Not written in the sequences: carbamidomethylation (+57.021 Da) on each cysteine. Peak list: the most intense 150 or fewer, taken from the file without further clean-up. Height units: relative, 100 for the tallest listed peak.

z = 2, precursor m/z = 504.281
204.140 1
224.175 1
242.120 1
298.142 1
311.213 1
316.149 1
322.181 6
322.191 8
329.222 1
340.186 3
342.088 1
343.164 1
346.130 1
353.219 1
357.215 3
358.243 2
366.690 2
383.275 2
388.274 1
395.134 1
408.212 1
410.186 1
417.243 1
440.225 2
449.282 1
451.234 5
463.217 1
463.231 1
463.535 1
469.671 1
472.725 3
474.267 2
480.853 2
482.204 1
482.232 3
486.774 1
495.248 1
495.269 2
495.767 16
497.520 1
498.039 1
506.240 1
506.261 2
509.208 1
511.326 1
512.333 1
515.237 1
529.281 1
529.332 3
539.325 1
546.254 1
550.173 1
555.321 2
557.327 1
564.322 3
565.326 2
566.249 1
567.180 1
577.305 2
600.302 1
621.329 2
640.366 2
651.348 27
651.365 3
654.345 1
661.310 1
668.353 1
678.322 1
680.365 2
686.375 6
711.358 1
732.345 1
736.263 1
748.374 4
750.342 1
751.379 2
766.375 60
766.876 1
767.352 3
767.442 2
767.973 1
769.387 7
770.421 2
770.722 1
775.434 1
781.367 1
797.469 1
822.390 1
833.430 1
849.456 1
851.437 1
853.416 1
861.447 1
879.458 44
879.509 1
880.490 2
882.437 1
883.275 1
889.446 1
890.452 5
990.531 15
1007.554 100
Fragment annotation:
322.191,y2
451.234,y3
564.322,y4
651.348,y5
766.375,y6
879.458,y7
440.225,y7^2+
357.215,b3
557.327,b5
686.375,b6
833.430,b7
748.374,y6-H2O
861.447,y7-H2O
224.175,b2-H2O
340.186,b3-NH3
539.325,b5-H2O
668.353,b6-H2O
408.212,b7-H2O^2+
329.222,a3
529.332,a5
495.269,prec-H2O^2+
495.767,prec-NH3^2+
1007.554,prec
298.142,int. LDS-H2O
316.149,int. LDS
565.326,y4 13C
ID: KLDSLEFR, 99%
Modifications: none
Calculated monoisotopic mass: 1006.5447 Da
Intensity explained: 72%
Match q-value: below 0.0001
Protein match: DUF4170 domain-containing protein (BruAb2_0209, Q579N2)
Observed mass: 1006.547 Da

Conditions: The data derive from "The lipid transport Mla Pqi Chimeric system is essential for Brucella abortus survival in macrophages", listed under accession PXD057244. The sample was sourced from Brucella abortus. The study characterises Mpc, a lipid transport complex with homology to the Mla and Pqi systems, in Brucella abortus, looking at its roles in envelope stress tolerance, macrophage survival and outer membrane vesicle lipid composition. This proteomics dataset is a Strep-tag pull-down of MpcA from a strain carrying chromosomal MpcA-StrepTag, used to identify its interaction partners. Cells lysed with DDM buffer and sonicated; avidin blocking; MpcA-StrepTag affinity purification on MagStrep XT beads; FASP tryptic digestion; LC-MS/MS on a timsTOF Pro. Protein digestion was performed with trypsin. The mass spectrometer was timsTOF Pro.